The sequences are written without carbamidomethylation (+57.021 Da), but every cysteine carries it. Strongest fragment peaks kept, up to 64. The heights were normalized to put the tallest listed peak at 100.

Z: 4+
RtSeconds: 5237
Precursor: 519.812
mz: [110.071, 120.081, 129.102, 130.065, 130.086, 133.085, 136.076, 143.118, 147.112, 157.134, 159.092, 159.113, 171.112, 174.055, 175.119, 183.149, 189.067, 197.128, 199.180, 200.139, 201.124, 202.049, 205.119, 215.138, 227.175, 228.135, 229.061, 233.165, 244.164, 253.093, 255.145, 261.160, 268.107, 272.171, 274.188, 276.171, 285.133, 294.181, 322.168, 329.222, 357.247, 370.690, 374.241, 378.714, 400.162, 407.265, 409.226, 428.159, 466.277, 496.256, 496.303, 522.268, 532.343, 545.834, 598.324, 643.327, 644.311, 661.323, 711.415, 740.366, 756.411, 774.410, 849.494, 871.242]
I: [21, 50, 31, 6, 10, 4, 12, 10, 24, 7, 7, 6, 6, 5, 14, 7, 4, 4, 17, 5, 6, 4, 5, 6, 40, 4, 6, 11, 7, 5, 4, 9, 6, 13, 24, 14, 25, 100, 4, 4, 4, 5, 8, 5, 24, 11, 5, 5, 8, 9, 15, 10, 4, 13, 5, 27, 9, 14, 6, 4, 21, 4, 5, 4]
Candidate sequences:
#1 KISAIHILDVLVLNGTDVR, probability 90%
Modified residues: none
Elemental formula: C93H162N26O27
Calculated monoisotopic mass: 2075.2103 Da
Share of listed intensity explained: 17%
Bond coverage: 7 of 18
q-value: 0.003
From protein: Cap-specific mRNA (nucleoside-2'-O-)-methyltransferase 1 (CMTR1, Q8N1G2)
Location: 654-672
Organism: Homo sapiens
Measured neutral mass: 2075.219 Da
Labelled peaks:
- immonium H, 110.071
- y1, 175.119
- y2, 274.188
- b3, 329.222
- b9 2+, 496.303
- b10 2+, 545.834
- y6, 661.323
- y7-H2O, 756.411
- y7, 774.410

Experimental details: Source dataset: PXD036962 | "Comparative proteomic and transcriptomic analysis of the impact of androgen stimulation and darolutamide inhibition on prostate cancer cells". The sample under study is from Homo sapiens. Conditions of this sample: strain: VCaP; material: prostate cancer cell line. The digestion used trypsin. Mass spectrometer Q Exactive Plus, fragmentation HCD.